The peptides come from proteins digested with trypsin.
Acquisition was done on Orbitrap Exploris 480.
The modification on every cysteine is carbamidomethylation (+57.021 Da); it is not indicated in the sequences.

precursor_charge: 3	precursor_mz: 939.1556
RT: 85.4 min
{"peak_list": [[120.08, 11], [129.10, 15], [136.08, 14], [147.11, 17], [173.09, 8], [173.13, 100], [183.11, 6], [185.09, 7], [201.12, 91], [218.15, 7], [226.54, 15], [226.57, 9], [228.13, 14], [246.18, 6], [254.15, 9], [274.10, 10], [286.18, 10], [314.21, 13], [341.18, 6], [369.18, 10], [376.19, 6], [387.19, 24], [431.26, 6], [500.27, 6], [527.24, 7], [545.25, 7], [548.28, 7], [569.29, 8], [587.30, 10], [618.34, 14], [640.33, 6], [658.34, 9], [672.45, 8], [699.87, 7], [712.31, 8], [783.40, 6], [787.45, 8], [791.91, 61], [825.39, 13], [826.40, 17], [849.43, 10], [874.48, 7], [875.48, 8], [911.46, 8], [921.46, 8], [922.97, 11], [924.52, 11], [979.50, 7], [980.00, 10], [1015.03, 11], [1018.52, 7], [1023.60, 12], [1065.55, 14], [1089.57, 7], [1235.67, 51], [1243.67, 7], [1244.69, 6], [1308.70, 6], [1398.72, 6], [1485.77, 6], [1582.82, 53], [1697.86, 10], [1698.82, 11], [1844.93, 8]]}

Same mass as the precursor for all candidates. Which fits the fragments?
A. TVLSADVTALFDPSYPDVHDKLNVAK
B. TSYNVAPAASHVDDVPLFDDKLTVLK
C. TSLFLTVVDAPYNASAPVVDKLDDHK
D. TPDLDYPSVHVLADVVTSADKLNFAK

Answer: A
Looking at matched b and y ions, we get 24 for A, 1 for B, 1 for C and 3 for D.

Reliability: 99%
Peaks accounted for: 173.13 [a2] | 201.12 [b2] | 791.91 [y14^2] | 1582.82 [y14] | 1235.67 [y11] | 387.19 [internal LSAD] | 147.11 [y1] | 129.10 [y1-H2O] | 618.34 [y11^2] | 1065.55 [y19^2] | 228.13 [internal LN] | 136.08 [Imm-Y] | 314.21 [b3] | 1023.60 [y9] | 924.52 [y8] | 922.97 [y16^2] | 120.08 [Imm-F] | 1015.03 [y18^2] | 587.30 [b6] | 274.10 [internal SAD] | 286.18 [internal TAL] | 980.00 [y17^2 iso1] | 849.43 [y15^2] | 1697.86 [y15] | 672.45 [y6] | 569.29 [b6-H2O] | 787.45 [y7] | 173.09 [internal TA] | 1844.93 [y16] | 979.50 [y17^2] | 218.15 [y2] | 699.87 [y12^2] | 185.09 [internal PS] | 1398.72 [y12] | 431.26 [y4] | 376.19 [internal LFD] | 183.11 [b2-H2O] | 783.40 [y14-NH3^2] | 1485.77 [y13]